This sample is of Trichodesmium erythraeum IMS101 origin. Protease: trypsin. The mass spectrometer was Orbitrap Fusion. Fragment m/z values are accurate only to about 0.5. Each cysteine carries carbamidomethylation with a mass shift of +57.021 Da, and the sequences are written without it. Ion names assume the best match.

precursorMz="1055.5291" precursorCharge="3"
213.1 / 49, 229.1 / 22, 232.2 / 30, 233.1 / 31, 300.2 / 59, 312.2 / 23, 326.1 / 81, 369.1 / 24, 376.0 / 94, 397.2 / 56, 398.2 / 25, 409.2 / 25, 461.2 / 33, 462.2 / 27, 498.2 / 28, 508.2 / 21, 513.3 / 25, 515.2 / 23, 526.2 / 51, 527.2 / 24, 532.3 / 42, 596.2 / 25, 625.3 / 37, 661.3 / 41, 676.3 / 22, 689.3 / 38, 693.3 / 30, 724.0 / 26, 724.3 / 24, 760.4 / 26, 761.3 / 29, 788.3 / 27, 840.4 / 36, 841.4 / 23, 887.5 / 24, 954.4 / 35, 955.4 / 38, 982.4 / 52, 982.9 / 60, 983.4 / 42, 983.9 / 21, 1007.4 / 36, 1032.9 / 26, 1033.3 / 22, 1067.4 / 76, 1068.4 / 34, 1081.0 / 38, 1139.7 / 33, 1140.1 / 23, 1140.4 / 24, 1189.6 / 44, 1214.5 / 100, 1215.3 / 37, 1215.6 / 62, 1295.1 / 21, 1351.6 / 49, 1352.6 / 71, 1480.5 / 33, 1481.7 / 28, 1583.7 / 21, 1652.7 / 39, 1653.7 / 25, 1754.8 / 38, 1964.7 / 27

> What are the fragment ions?
232.2 y2
508.2 y4
693.3 y6
840.4 y7
954.4 y8
1067.4 y9
1214.5 y10
1351.6 y11
676.3 y11^2
1480.5 y12
1652.7 y14
982.9 y17^2
1032.9 y18^2
1139.7 y20^2
1189.6 y21^2
376.0 b3
788.3 b7
887.5 b8
1583.7 b15
233.1 a2
461.2 a4
689.3 b6 or y18^3
760.4 a7 or y20^3
841.4 y7+i
1068.4 y9+i
1481.7 y12+i
1653.7 y14+i

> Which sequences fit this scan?
#1 YPDLAEVVVNTPLTATEHFLNFGQFEGR	0.99

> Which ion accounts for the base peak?
m/z 1214.5: y10, the last 10 residues (FLNFGQFEGR), charge 1+.

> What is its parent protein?
Lipolytic enzyme, G-D-S-L (Tery_3229, Q10ZH8), residues 103 to 130.

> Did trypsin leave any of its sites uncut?
The peptide contains none.

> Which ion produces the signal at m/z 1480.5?
m/z 1480.5 represents y12, namely the last 12 residues (EHFLNFGQFEGR), charge 1+.